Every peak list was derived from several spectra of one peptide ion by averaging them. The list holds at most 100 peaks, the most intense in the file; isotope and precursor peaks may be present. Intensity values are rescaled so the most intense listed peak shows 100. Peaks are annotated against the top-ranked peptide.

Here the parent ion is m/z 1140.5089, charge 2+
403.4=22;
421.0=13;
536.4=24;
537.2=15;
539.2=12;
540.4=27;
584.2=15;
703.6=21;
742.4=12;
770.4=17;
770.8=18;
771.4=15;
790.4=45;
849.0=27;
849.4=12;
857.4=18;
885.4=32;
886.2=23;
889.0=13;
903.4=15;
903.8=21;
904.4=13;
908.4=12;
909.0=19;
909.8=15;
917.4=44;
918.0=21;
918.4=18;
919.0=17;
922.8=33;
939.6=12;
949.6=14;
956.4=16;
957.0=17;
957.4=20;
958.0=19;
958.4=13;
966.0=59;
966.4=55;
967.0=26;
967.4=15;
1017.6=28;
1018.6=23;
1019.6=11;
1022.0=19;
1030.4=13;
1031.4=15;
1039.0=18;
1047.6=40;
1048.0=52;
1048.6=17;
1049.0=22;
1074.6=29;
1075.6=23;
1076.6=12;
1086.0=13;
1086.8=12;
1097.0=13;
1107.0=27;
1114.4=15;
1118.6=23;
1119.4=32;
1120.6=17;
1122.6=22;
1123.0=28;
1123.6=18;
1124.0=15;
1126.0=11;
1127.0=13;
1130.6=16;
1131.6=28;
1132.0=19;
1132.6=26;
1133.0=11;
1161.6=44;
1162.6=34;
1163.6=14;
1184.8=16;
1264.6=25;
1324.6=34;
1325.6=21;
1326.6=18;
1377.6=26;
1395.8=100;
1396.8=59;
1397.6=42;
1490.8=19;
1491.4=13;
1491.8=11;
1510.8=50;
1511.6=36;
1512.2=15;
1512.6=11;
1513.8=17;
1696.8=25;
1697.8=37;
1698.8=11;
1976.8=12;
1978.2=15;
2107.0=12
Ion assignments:
ion	m/z
y12	1395.8
y12+i	1396.8
y16^2	966.0
y13	1510.8
y6	790.4
y15^2	917.4
y10	1161.6
y17^2	1047.6
y10+i	1162.6
y11	1324.6
b9	1119.4
b7	885.4
y9	1074.6
precursor-H2O^2	1131.6
y8	1017.6
y14^2	849.0
y4	540.4
b12	1377.6
y14	1696.8
y9+i	1075.6
y3	403.4
y11+i	1325.6
b13	1490.8
a7	857.4
b9+i	1120.6
b6	770.4
b8	956.4
b5	584.2
y7	903.4
a6	742.4
b16^2	939.6
b17	1976.8
Rank 1: GEYPHWDAYSGNLSYHVER (99%)
Modifications: none
Elemental formula: C103H138N28O32
Calculated monoisotopic mass: 2279.0032 Da
Share of listed intensity explained: 43%
Cleavages seen: 15 of 18
Residues whose order the peaks leave open: G1-E2, S14-Y15, E18-R19

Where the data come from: The analysed material came from Danio rerio. Fragmentation type: CID. Fragment masses are of low resolution, good to about 0.5 m/z.